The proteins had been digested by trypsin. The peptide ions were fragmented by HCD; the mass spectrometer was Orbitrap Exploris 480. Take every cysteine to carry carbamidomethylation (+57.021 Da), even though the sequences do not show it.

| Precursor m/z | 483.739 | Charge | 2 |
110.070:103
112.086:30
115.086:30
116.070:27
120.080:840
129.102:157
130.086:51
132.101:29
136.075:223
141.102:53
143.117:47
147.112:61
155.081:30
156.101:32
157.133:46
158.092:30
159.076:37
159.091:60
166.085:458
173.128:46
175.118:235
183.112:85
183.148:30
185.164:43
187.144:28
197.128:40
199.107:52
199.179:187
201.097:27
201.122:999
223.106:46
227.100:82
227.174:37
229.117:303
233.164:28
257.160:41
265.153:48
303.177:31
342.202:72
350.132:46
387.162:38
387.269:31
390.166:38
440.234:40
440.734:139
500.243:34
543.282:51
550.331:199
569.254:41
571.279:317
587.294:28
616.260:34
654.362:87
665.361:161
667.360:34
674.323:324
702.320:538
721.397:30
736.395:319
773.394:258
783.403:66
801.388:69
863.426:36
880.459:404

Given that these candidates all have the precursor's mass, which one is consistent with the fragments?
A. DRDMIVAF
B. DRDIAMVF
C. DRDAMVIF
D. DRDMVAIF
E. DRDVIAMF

Select B (DRDIAMVF). b and y ions that find a matching peak: 3 for A, 7 for B, 3 for C, 3 for D and 3 for E.

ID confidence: 95%
Peaks accounted for: [(112.09, "immonium R-NH3"), (120.08, "immonium F"), (166.09, "y1"), (265.15, "y2"), (387.16, "b3"), (500.24, "b4"), (543.28, "a5"), (571.28, "b5"), (674.32, "a6"), (702.32, "b6"), (773.39, "a7"), (801.39, "b7")]